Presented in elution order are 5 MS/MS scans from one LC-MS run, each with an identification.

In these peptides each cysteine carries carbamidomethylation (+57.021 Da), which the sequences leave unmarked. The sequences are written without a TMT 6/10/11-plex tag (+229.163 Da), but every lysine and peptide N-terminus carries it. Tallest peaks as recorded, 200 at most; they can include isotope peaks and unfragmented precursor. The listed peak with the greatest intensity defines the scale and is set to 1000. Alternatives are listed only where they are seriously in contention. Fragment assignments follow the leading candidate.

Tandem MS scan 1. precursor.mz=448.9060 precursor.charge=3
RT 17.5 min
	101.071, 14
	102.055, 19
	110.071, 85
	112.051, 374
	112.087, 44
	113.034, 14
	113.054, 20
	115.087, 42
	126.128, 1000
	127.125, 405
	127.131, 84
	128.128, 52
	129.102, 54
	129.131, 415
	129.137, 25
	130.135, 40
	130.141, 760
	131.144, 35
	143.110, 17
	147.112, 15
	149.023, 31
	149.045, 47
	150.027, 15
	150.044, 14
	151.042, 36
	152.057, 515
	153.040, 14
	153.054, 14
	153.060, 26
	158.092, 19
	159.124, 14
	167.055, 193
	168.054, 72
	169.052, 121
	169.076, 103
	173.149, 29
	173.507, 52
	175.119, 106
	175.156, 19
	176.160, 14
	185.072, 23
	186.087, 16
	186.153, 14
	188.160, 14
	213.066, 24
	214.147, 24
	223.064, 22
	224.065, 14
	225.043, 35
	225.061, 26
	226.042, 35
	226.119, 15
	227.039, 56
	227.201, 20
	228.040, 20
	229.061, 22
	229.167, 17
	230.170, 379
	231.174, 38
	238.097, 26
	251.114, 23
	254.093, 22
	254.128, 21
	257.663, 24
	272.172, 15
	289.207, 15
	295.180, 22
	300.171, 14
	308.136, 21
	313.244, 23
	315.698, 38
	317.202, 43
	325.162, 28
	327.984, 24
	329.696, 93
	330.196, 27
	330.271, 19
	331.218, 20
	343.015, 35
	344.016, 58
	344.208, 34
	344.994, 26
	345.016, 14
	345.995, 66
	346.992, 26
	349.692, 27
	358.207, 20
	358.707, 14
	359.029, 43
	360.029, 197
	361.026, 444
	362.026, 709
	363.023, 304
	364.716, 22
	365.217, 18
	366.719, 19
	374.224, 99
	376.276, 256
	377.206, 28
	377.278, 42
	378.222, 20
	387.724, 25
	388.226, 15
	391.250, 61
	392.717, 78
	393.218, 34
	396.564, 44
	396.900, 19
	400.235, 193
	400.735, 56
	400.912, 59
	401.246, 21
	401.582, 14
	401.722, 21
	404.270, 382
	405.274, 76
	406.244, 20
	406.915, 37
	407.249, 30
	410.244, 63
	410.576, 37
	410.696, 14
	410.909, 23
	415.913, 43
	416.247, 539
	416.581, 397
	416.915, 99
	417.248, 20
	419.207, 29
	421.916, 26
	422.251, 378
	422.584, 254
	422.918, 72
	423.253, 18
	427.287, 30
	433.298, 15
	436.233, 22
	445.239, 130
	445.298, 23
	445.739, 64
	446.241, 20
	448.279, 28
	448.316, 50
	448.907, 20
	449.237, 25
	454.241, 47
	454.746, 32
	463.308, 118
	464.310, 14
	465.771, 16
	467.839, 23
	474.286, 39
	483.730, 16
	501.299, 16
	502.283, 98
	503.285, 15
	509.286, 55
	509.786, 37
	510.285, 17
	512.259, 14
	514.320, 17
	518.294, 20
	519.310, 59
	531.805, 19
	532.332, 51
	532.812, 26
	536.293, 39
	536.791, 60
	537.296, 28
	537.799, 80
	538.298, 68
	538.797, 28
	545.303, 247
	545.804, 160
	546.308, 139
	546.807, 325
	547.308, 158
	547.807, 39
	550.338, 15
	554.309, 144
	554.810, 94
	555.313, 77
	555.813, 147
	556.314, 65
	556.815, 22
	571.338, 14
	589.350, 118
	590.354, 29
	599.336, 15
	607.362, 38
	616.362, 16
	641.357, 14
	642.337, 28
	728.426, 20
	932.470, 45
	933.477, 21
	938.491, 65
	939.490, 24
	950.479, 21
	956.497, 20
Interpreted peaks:
y1: 376.276
y2: 463.308
b1: 317.202
b2: 374.224
b3: 502.283
b4++: 329.696
b5++: 358.207
y2-H2O: 445.298
y3-H3PO4: 532.332
y4-H3PO4: 589.350
y4-H3PO4++: 295.180
y7-H3PO4++: 465.771
b4-NH3: 641.357
b5-NH3++: 349.692
b6-H3PO4++: 392.717
b7-H3PO4++: 436.233
a1: 289.207
a3: 474.286
precursor-H3PO4+++: 416.247
precursor+++: 448.907
immonium Q: 101.071
immonium R-NH3: 112.087
tag ion: 230.170
reporter ion: 126.128
reporter ion: 127.125
reporter ion: 127.131
reporter ion: 128.128
reporter ion: 129.131
reporter ion: 129.137
reporter ion: 130.135
reporter ion: 130.141
reporter ion: 131.144
tag ion 13C: 231.174
b4++ 13C: 330.196
b5++ 13C: 358.707
y1 13C: 377.278
b6-H3PO4++ 13C: 393.218
precursor-H3PO4+++ 13C: 416.581
precursor-H3PO4+++ 13C2: 416.915
precursor-H3PO4+++ 13C3: 417.248
precursor+++ 13C: 449.237
y2 13C: 464.310
b3 13C: 503.285
y4-H3PO4 13C: 590.354
Match: SGQRGS[Phospho]SK (fairly confident)

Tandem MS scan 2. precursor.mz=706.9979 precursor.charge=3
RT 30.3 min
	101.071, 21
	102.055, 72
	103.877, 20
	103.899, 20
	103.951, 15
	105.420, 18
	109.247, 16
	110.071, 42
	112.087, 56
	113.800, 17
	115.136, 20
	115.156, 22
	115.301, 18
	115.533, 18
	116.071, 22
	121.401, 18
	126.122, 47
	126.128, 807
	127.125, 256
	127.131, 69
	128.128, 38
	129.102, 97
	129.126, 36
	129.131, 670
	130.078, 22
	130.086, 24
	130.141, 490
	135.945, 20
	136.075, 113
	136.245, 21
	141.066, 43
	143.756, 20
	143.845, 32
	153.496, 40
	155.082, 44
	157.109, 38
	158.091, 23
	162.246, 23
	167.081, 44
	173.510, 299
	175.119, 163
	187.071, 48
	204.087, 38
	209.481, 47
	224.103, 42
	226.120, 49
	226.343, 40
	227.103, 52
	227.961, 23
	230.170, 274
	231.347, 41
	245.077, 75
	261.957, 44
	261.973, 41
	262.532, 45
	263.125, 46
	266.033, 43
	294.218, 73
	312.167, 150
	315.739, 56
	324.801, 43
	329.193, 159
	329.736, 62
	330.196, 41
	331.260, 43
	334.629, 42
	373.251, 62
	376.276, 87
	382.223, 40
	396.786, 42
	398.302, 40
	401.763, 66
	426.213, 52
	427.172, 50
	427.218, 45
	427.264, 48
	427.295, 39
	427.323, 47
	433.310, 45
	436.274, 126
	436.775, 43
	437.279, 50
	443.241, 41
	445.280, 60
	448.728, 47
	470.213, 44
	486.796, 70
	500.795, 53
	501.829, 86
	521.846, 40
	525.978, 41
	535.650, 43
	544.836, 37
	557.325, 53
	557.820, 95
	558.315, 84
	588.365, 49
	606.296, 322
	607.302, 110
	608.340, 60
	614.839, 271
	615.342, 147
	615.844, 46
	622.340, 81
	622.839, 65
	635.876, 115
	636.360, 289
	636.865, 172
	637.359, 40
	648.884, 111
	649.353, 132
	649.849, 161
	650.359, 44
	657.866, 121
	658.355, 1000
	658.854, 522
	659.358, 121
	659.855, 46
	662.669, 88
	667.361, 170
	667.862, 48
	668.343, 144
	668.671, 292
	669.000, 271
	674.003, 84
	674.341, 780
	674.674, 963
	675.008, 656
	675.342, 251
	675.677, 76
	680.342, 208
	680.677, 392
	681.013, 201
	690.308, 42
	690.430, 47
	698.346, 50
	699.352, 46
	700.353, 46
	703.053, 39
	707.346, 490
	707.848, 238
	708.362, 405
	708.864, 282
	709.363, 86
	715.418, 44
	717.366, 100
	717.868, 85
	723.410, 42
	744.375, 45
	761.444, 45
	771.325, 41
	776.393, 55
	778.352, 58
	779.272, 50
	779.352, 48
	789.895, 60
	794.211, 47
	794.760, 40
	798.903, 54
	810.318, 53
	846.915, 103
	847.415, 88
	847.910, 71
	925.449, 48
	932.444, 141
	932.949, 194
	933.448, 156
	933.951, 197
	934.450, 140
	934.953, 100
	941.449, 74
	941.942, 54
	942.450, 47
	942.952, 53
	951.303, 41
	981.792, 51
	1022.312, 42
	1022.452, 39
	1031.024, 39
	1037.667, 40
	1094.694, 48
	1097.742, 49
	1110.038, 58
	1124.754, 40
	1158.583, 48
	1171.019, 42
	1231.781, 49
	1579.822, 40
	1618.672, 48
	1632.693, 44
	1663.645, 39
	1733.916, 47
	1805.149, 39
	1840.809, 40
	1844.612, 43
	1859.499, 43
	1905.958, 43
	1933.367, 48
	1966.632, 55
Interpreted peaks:
y1: 175.119
y3: 329.193
y5: 606.296
y7: 778.352
b1++: 294.218
b2++: 329.736
b3++: 373.251
b4++: 401.763
y1-H2O: 157.109
y1-NH3: 158.091
y3-NH3: 312.167
y4-NH3: 426.213
b5-H3PO4++: 436.274
b6-H3PO4++: 500.795
b7-H3PO4++: 557.820
b8-H3PO4++: 622.340
b11-H3PO4++: 789.895
b12-H3PO4++: 846.915
precursor-H3PO4+++: 674.341
immonium E: 102.055
immonium R-NH3: 112.087
immonium Y: 136.075
tag ion: 230.170
reporter ion: 126.122
reporter ion: 126.128
reporter ion: 127.125
reporter ion: 127.131
reporter ion: 128.128
reporter ion: 129.126
reporter ion: 129.131
reporter ion: 130.141
y3 13C: 330.196
b5-H3PO4++ 13C: 436.775
y5 13C: 607.302
b8-H3PO4++ 13C: 622.839
precursor-H3PO4+++ 13C: 674.674
precursor-H3PO4+++ 13C2: 675.008
precursor-H3PO4+++ 13C3: 675.342
y7 13C: 779.352
b12-H3PO4++ 13C: 847.415
b12-H3PO4++ 13C2: 847.910
Match: KASGS[Phospho]ENEGDYNPGR (confident)

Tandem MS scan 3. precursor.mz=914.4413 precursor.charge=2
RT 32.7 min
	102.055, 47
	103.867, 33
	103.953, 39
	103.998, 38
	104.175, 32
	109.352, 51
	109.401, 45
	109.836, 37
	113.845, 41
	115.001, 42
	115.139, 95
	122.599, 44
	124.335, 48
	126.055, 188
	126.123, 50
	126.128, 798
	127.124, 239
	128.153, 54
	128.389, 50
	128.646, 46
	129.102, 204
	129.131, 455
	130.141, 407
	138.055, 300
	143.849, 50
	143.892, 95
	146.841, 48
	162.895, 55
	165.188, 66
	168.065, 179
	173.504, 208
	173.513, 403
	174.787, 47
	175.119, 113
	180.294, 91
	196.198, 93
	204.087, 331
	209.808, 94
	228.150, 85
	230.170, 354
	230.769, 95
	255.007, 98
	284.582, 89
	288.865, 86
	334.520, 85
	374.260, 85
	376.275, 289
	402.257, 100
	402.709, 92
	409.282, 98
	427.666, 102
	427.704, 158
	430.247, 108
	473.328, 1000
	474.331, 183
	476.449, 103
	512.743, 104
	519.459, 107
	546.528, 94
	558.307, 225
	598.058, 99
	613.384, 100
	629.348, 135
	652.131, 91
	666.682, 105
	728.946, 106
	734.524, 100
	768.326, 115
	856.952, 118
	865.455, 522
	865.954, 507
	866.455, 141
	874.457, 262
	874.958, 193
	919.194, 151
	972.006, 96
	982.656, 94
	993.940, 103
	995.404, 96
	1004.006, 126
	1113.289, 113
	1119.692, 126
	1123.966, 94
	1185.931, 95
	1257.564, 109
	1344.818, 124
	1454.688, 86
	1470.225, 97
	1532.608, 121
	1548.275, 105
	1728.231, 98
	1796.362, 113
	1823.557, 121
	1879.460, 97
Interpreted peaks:
y1: 376.275
y2: 473.328
b2: 430.247
b4: 558.307
b5: 629.348
y4-H3PO4: 613.384
a2: 402.257
precursor-H3PO4++: 865.455
immonium E: 102.055
tag ion: 230.170
reporter ion: 126.123
reporter ion: 126.128
reporter ion: 127.124
reporter ion: 129.131
reporter ion: 130.141
y2 13C: 474.331
precursor-H3PO4++ 13C: 865.954
precursor-H3PO4++ 13C2: 866.455
Match: AEGAATEEEGT[Phospho]PK (fairly confident); or AEGAAT[Phospho]EEEGTPK (doubtful)

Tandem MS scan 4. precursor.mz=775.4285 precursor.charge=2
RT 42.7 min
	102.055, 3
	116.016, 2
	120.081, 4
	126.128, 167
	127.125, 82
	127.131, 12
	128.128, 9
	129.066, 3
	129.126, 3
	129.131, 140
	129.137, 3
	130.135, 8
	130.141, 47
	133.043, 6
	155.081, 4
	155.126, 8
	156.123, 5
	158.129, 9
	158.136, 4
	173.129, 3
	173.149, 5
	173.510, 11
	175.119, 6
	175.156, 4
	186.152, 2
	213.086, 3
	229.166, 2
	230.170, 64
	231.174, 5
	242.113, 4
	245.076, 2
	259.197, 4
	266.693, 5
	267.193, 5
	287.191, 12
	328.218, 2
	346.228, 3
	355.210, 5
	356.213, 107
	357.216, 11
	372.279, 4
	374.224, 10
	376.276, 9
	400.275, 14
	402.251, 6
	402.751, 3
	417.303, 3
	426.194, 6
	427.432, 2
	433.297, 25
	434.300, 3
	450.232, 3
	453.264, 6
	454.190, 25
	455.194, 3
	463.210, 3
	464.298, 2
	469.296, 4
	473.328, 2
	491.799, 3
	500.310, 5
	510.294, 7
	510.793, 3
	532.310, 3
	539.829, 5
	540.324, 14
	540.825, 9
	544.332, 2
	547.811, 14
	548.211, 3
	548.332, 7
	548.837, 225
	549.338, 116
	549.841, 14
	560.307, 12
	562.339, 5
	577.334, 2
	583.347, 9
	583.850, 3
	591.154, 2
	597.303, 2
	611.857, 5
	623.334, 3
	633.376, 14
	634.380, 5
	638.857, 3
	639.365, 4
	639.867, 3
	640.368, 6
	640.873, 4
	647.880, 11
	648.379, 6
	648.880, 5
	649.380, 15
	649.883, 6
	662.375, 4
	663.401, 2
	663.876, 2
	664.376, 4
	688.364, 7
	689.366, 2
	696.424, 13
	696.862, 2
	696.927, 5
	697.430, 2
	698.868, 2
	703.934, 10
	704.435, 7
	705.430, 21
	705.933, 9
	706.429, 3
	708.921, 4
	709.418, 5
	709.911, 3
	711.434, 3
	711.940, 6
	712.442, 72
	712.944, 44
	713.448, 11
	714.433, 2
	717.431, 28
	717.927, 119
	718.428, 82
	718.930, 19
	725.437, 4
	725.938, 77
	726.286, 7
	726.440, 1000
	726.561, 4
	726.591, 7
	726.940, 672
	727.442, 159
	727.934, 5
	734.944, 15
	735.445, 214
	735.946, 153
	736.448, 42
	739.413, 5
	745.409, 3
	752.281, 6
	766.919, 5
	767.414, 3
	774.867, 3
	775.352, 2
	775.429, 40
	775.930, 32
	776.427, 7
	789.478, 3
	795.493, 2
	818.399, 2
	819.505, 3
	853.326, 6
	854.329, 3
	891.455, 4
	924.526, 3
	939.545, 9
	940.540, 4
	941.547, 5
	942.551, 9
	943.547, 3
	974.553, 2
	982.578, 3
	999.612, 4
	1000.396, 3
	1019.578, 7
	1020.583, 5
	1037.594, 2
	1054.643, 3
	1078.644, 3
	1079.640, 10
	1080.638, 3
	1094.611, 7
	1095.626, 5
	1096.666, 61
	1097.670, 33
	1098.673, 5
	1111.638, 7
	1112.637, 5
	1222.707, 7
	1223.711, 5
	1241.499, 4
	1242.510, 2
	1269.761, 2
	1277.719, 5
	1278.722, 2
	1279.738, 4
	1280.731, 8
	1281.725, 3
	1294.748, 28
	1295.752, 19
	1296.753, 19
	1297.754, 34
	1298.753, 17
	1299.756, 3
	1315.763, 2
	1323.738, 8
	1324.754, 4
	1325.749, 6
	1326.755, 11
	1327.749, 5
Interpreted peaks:
y1: 376.276
y2: 433.297
y3: 562.339
y4: 633.376
y5: 789.478
y7: 999.612
y7++: 500.310
y8: 1096.666
y8++: 548.837
b1: 287.191
b2: 454.190
y3-H2O: 544.332
y7-NH3: 982.578
y7-NH3++: 491.799
y8-NH3: 1079.640
y8-H2O++: 539.829
y8-NH3++: 540.324
y9-H3PO4++: 583.347
y9-H2O++: 623.334
b2-H3PO4: 356.213
b3-H3PO4: 453.264
b5-H3PO4: 663.401
b6-H3PO4: 819.505
b8-H3PO4: 1019.578
b8-H3PO4++: 510.294
a1: 259.197
a2: 426.194
precursor-H3PO4++: 726.440
precursor-NH3++: 766.919
precursor++: 775.429
PPLR internal: 464.298
PPLRAE internal: 664.376
immonium E: 102.055
tag ion: 230.170
reporter ion: 126.128
reporter ion: 127.125
reporter ion: 127.131
reporter ion: 128.128
reporter ion: 129.126
reporter ion: 129.131
reporter ion: 129.137
reporter ion: 130.135
reporter ion: 130.141
tag ion 13C: 231.174
b2-H3PO4 13C: 357.216
y2 13C: 434.300
b2 13C: 455.194
b8-H3PO4++ 13C: 510.793
y8-NH3++ 13C: 540.825
y8++ 13C: 549.338
y8++ 13C2: 549.841
y9-H3PO4++ 13C: 583.850
y4 13C: 634.380
precursor-H3PO4++ 13C: 726.940
precursor-H3PO4++ 13C2: 727.442
precursor-NH3++ 13C: 767.414
precursor++ 13C: 775.930
precursor++ 13C2: 776.427
b8-H3PO4 13C: 1020.583
y8-NH3 13C: 1080.638
y8 13C: 1097.670
y8 13C2: 1098.673
Match: GS[Phospho]PPLRAEGK (fairly confident)

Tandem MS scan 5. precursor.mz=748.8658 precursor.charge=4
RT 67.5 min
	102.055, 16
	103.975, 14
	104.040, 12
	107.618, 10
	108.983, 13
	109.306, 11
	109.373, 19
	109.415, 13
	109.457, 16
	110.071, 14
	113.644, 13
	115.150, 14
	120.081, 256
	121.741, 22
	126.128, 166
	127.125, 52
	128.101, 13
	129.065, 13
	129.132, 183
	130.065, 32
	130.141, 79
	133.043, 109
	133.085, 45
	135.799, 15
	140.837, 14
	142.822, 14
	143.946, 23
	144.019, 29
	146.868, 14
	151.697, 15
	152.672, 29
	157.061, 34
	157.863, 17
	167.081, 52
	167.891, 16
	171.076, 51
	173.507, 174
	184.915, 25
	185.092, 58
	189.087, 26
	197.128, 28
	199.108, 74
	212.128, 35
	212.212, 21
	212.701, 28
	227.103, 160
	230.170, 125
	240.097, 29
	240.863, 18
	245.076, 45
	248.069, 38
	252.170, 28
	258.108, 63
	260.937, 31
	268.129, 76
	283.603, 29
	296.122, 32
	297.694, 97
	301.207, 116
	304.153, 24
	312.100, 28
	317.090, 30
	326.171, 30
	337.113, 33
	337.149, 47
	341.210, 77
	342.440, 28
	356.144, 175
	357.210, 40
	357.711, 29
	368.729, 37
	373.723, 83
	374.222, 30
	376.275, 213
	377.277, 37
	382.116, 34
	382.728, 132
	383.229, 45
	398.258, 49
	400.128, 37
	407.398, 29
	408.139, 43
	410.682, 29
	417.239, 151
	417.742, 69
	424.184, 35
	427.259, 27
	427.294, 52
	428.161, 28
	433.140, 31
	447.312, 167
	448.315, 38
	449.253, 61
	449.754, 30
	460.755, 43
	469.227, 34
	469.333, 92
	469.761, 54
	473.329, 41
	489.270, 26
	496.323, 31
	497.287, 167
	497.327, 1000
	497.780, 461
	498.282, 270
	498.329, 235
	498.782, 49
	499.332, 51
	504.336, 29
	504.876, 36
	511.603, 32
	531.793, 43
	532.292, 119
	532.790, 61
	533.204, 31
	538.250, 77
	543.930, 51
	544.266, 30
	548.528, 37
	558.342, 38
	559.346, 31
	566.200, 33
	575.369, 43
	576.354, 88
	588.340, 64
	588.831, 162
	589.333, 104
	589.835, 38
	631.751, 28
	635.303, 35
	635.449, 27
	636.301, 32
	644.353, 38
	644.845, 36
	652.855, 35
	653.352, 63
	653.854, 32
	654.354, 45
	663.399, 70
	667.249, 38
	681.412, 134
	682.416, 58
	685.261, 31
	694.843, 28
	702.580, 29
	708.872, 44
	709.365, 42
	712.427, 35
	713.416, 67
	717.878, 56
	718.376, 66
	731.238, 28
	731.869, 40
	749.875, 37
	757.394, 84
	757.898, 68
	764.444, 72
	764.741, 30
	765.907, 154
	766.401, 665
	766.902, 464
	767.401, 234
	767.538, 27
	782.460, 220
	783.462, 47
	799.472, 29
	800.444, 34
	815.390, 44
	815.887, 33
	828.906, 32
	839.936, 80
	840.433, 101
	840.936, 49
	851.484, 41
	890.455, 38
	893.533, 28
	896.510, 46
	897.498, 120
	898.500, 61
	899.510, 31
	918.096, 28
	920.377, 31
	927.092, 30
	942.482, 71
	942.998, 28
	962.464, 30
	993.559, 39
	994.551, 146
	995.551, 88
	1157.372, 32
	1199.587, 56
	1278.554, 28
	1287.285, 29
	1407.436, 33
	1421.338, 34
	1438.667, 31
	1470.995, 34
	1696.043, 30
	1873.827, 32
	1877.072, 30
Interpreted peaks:
y1: 376.275
y2: 447.312
y3: 575.369
y4: 712.427
y6: 896.510
y7: 993.559
y7++: 497.287
b1: 301.207
b2: 398.258
b3: 497.327
b5: 681.412
b6: 782.460
b7: 942.482
y3-NH3: 558.342
y8-H3PO4++: 531.793
y9-H3PO4++: 588.340
y10-H3PO4++: 652.855
y12-H3PO4++: 765.907
b5-H2O: 663.399
b6-H2O: 764.444
b10-H2O: 1199.587
a3: 469.333
PEE internal: 356.144
PEEL internal: 469.227
PSTCS internal: 533.204
immonium E: 102.055
immonium H: 110.071
immonium F: 120.081
immonium C(cam): 133.043
tag ion: 230.170
reporter ion: 126.128
reporter ion: 127.125
reporter ion: 129.132
reporter ion: 130.141
y1 13C: 377.277
y2 13C: 448.315
b3 13C: 498.329
b3 13C2: 499.332
b5 13C: 682.416
b6 13C: 783.462
Match: APVPSTCSSTFPEELS[Phospho]PPSHQAK (confident)

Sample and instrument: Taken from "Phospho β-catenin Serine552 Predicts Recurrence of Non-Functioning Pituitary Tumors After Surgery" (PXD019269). The material is from Homo sapiens. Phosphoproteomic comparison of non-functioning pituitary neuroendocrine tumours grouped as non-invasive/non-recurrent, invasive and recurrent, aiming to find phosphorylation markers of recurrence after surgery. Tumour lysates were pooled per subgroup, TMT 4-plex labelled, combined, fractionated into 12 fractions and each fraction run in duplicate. SDS lysis of frozen tumour tissue, pooling per subgroup, trypsin digestion, TMT 4-plex labelling, basic pH RP fractionation into 12 fractions, TiO2 phosphopeptide enrichment; nanoLC-MS/MS on Orbitrap Fusion/Velos, HCD, data-dependent. Sample details: material: pituitary tumour tissue; clinical group: non-functioning pituitary tumour; extract: TiO2 phosphopeptide enrichment; tmt channels: non-invasive/non-recurrent (126), invasive (127, 129), recurrent (130); fraction: bRPLC fraction 2. The proteins were cleaved with trypsin. Acquired with HCD fragmentation.